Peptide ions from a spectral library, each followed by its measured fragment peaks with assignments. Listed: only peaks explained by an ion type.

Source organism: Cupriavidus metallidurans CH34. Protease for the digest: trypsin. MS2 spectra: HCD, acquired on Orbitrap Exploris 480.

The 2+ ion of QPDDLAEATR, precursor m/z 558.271
#1 549.264 999 "parent-H2O++"
#2 547.282 730 "y5"
#3 175.119 729 "y1"
#4 439.147 503 "b4-NH3"
#5 660.368 314 "y6"
#6 476.245 308 "y4"
#7 890.422 299 "y8"
#8 347.203 286 "y3"
#9 208.108 257 "b2-H2O"
#10 209.092 257 "b2-NH3"
#11 775.395 163 "y7"
#12 438.164 159 "b4-H2O"
#13 158.093 123 "y1-NH3"
#14 751.324 115 "b7-H2O"
#15 324.122 90 "b3-NH3"
Estimated probability: 0.99

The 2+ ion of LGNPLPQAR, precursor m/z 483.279
#1 471.267 999 "y4"
#2 681.404 929 "y6"
#3 175.119 211 "y1"
#4 852.472 205 "y8"
#5 171.113 186 "b2"
#6 285.156 149 "b3"
#7 454.239 127 "y4-NH3"
#8 584.353 122 "y5"
#9 101.071 75 "imm Q"
#10 778.422 71 "y7-NH3"
#11 246.157 71 "y2"
#12 143.118 70 "a2"
#13 341.204 63 "y6++"
#14 158.093 61 "y1-NH3"
#15 365.181 56 "b4-NH3"
#16 325.190 55 "int(NPL)"
#17 236.137 43 "y4++"
#18 795.455 43 "y7"
Estimated probability: 0.99

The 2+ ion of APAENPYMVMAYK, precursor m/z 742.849
#1 169.097 999 "b2"
#2 1002.477 711 "y8"
#3 298.140 422 "int(PAE)"
#4 512.254 377 "y4"
#5 412.181 272 "int(PAEN)"
#6 240.134 259 "b3"
#7 310.176 254 "y2"
#8 392.160 240 "int(PYM)"
#9 491.233 220 "int(PYMV)"
#10 1116.518 218 "y9"
#11 1316.608 217 "y11"
#12 611.321 192 "y5"
#13 381.214 176 "y3"
#14 1245.563 171 "y10"
#15 693.306 167 "int(PYMVMA)"
#16 483.221 167 "b5"
#17 369.177 165 "b4"
#18 905.422 139 "y7"
#19 201.087 128 "int(AE)"
#20 261.121 125 "int(PY)"
#21 707.328 124 "y12++"
#22 501.743 108 "y8++"
#23 222.124 106 "b3-H2O"
#24 622.272 104 "int(PYMVM)"
#25 315.131 94 "int(AEN)"
#26 874.384 79 "b8"
#27 233.129 75 "int(PY-CO)"
#28 506.205 72 "int(NPYM)"
#29 375.168 69 "int(NPY)"
#30 341.184 65 "a4"
#31 244.093 65 "int(EN)"
#32 973.447 63 "b9"
#33 455.222 62 "a5"
#34 212.102 62 "int(NP)"
#35 292.165 51 "y2-H2O"
#36 734.325 51 "parent-NH3++"
#37 466.192 51 "b5-NH3"
#38 203.085 45 "int(MA)"
Estimated probability: 0.99

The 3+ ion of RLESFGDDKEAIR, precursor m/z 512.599
#1 488.282 999 "y4"
#2 805.384 535 "b7"
#3 359.240 508 "y3"
#4 486.267 420 "b4"
#5 175.119 352 "y1"
#6 920.410 336 "b8"
#7 366.206 239 "y6++"
#8 690.357 206 "b6"
#9 616.381 204 "y5"
#10 399.234 185 "b3"
#11 308.692 164 "y5++"
#12 731.407 152 "y6"
#13 633.334 134 "b5"
#14 605.342 132 "a5"
#15 506.928 122 "parent-NH3+++"
#16 300.179 117 "y5-NH3++"
#17 788.351 105 "b7-NH3"
#18 470.273 104 "y4-H2O"
#19 506.592 103 "parent-H2O+++"
#20 288.203 85 "y2"
#21 468.256 80 "b4-H2O"
#22 846.433 80 "y7"
#23 458.273 80 "a4"
#24 244.130 80 "int(DK)"
#25 357.201 62 "y6-H2O++"
#26 158.092 60 "y1-NH3"
#27 271.174 56 "y2-NH3"
#28 580.270 55 "b10-H2O++"
#29 662.361 49 "a6"
#30 624.795 49 "b11++"
#31 452.232 44 "y8++"
#32 357.696 40 "y6-NH3++"
#33 270.193 38 "b2"
#34 423.720 38 "y7++"
#35 173.056 34 "int(GD)"
#36 371.240 33 "a3"
#37 902.402 32 "b8-H2O"
#38 157.109 30 "y1-H2O"
#39 885.436 30 "y8-H2O"
#40 253.166 27 "b2-NH3"
Estimated probability: 0.99

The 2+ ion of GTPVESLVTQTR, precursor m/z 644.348
#1 933.500 999 "y8"
#2 169.133 791 "int(PV-CO)"
#3 804.457 560 "y7"
#4 197.128 394 "int(PV)"
#5 604.341 346 "y5"
#6 1032.568 295 "y9"
#7 505.272 243 "y4"
#8 326.171 207 "int(PVE)"
#9 717.428 165 "y6"
#10 1129.616 144 "y10"
#11 238.119 127 "b3-H2O"
#12 175.119 113 "y1"
#13 413.202 90 "int(PVES)"
#14 915.487 85 "y8-H2O"
#15 565.311 77 "y10++"
#16 159.076 77 "b2"
#17 276.166 60 "y2"
#18 404.225 54 "y3"
#19 508.277 49 "y9-NH3++"
#20 229.119 43 "int(VE)"
#21 201.124 39 "int(SL)"
#22 256.129 39 "b3"
#23 635.337 36 "parent-H2O++"
#24 556.311 35 "y10-H2O++"
#25 488.248 32 "y4-NH3"
#26 230.114 29 "int(TQ)"
#27 466.229 28 "b5-H2O"
#28 526.286 25 "int(PVESL)"
#29 158.092 24 "y1-NH3"
Estimated probability: 0.99